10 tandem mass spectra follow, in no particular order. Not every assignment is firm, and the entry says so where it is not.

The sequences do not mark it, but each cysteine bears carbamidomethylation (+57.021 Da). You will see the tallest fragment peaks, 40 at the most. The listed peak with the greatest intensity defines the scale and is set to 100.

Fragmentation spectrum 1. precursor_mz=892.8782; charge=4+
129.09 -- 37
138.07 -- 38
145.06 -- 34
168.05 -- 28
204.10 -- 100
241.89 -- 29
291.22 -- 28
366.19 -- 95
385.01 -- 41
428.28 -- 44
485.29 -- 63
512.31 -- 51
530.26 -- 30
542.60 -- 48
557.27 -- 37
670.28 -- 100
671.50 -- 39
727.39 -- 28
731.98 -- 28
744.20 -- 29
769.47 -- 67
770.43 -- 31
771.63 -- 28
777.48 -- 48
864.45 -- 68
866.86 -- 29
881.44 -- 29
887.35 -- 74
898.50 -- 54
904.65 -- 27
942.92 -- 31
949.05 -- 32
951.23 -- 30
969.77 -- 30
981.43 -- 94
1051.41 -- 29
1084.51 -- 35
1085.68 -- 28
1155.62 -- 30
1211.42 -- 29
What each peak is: -
Candidate: unidentified

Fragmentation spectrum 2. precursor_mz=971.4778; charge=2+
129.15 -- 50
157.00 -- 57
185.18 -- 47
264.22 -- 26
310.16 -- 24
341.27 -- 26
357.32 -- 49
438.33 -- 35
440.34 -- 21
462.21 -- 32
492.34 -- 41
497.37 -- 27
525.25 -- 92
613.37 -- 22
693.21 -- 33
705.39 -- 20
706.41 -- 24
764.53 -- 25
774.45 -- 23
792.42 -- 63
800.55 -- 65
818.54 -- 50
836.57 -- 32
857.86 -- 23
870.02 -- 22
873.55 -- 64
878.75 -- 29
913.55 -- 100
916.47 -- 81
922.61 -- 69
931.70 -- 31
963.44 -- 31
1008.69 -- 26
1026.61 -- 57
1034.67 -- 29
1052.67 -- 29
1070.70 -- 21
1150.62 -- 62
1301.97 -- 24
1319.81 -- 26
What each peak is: -
Candidate: not identified

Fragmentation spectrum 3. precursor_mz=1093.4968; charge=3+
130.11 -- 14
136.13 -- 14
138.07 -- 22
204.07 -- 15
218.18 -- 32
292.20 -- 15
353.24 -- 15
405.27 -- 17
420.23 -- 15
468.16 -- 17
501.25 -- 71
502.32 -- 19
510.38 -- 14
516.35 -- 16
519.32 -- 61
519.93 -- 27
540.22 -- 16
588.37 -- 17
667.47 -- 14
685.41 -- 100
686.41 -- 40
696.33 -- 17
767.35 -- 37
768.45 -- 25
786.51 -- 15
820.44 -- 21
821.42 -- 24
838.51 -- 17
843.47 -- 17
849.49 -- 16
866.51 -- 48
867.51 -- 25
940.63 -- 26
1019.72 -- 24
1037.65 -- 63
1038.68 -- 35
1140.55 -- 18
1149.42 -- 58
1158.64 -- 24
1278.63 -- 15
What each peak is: -
Candidate: unidentified

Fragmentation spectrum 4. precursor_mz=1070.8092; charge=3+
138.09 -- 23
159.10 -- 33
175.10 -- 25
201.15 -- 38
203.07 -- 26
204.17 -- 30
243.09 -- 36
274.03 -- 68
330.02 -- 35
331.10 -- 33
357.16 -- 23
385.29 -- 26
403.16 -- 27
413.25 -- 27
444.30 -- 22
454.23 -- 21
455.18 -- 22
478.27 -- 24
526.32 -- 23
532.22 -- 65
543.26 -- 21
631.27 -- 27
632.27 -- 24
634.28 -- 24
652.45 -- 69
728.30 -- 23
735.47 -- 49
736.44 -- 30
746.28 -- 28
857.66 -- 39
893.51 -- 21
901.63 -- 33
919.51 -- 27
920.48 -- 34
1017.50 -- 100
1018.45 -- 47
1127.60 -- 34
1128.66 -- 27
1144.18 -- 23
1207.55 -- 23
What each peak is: -
Candidate: none found

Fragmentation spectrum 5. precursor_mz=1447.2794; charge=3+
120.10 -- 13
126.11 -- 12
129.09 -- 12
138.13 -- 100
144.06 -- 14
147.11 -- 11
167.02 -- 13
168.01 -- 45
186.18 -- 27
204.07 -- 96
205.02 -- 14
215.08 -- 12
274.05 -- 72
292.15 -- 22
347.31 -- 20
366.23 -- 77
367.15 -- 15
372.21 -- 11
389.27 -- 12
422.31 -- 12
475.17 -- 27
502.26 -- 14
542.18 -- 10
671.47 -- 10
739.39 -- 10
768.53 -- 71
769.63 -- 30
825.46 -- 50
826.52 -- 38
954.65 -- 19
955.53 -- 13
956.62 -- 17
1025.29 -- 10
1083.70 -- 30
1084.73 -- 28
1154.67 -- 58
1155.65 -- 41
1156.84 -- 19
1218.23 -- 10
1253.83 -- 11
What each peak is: -
Candidate: unidentified

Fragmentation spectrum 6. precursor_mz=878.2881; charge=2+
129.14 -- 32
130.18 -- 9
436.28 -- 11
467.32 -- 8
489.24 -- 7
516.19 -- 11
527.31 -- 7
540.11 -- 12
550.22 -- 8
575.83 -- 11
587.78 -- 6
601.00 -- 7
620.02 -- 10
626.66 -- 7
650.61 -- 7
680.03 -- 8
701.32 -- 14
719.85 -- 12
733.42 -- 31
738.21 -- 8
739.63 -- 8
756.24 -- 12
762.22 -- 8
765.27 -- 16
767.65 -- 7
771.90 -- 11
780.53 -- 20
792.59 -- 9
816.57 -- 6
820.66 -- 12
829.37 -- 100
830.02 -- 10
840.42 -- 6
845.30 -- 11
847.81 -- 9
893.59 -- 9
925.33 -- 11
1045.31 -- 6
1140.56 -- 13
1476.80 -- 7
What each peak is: y3 +CEK (436.28) | y6 +PAE (733.42) | y7 +C (893.59) | y8++ +C (527.31) | y9 +S (1140.56) | y1-H2O (129.14) | b6-H3PO4 (765.27) | b6-H2O (845.30) | b7-H3PO4 (925.33) | b12-H3PO4++ (756.24) | p-H3PO4++ (829.37)
Candidate: KS(ph)CCSCCPAECEK
Certainty: highly likely
Could also be: KSCCS(ph)CCPAECEK [less likely]
Positional isomers that this scan does not fully resolve.
Precursor mass error: +1.4 ppm
Matched intensity: 49%
From protein: Metallothionein-3 (MT3, P25713)
Protein's organism: Homo sapiens

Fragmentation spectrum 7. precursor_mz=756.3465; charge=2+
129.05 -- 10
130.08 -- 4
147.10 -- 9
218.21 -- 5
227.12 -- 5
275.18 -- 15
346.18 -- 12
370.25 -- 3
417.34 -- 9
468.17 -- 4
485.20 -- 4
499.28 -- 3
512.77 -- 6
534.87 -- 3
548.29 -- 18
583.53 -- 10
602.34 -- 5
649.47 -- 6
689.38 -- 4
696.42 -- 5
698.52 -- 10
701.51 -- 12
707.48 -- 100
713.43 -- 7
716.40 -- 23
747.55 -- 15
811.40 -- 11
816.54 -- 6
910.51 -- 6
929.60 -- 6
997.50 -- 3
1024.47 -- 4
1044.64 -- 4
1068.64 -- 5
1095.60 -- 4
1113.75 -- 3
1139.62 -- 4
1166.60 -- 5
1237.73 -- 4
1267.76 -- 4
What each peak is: -
Candidate: unassigned

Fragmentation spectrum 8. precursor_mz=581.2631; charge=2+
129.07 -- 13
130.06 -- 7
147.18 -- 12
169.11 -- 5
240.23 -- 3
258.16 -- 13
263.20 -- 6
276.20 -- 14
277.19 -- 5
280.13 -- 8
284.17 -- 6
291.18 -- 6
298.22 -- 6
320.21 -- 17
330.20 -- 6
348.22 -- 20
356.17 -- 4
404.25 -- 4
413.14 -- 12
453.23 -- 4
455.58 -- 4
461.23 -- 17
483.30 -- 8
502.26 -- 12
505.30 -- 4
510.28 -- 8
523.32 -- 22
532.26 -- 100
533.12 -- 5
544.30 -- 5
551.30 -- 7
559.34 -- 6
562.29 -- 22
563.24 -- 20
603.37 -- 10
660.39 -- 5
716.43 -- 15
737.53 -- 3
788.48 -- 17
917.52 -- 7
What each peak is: -
Candidate: no peptide assigned

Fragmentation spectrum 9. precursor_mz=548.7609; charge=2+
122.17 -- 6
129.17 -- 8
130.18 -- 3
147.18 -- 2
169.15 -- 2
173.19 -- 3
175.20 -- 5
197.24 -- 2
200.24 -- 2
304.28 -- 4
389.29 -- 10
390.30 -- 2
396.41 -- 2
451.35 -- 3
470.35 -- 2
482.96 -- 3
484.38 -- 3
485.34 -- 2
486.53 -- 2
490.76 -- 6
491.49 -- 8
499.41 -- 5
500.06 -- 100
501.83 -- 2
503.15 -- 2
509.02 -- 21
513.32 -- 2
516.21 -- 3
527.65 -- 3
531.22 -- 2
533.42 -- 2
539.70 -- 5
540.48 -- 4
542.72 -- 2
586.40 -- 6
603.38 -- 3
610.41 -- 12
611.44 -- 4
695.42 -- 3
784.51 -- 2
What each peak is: y1 +R (175.20) | y3 +TI (389.29) | b5-H3PO4 (513.32) | b6-H3PO4 (610.41) | a1 (129.17) | p-H3PO4++ (500.06) | y3 13C (390.30)
Candidate: RS(ph)SEAPTIR
Certainty: about even
Could also be: RSS(ph)EAPTIR [about even]; RSSEAPT(ph)IR [less likely]
Positional isomers that this scan does not fully resolve.

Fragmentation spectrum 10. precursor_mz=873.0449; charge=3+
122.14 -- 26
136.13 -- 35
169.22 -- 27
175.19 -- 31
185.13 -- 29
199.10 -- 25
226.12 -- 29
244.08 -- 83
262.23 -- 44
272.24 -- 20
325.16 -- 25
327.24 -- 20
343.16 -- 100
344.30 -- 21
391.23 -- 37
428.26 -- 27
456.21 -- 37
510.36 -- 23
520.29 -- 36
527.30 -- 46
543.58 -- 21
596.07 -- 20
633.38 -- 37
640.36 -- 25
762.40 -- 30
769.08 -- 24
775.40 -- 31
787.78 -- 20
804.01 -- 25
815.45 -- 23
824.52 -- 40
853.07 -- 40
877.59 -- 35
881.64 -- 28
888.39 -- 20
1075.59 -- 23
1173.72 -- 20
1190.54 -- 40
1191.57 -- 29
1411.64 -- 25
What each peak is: y1 +R (175.19) | y2 +S (262.23) | y3 +E (391.23) | y4 +E (520.29) | y5 +L (633.38) | y6 +E (762.40) | y7 +D (877.59) | y14++ (853.07) | y15++ +G (881.64) | b2 +NE (244.08) | b3 +V (343.16) | b4 +I (456.21) | b5 +A (527.30) | b6 +I (640.36) | y9-H3PO4 (1075.59) | y10-H3PO4 (1190.54) | y10-H3PO4++ (596.07) | y14-H3PO4++ (804.01) | b2-H2O (226.12) | b3-H2O (325.16) | b5-NH3 (510.36) | a4 (428.26) | imm(Y) (136.13) | y10-H3PO4 13C (1191.57)
Candidate: NEVIAIESGPVGYDS(ph)EDELEESR
Certainty: highly likely
Precursor mass error: +0.5 ppm
Matched intensity: 69%
From protein: CRACD-like protein (CRACDL, Q6NV74)
Protein's organism: Homo sapiens

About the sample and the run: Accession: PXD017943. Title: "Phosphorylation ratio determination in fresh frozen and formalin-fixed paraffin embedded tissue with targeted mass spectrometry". The sample analysed here came from Homo sapiens. The instrument used was Orbitrap Fusion Lumos. MS2 resolution: low (0.5 m/z tolerance).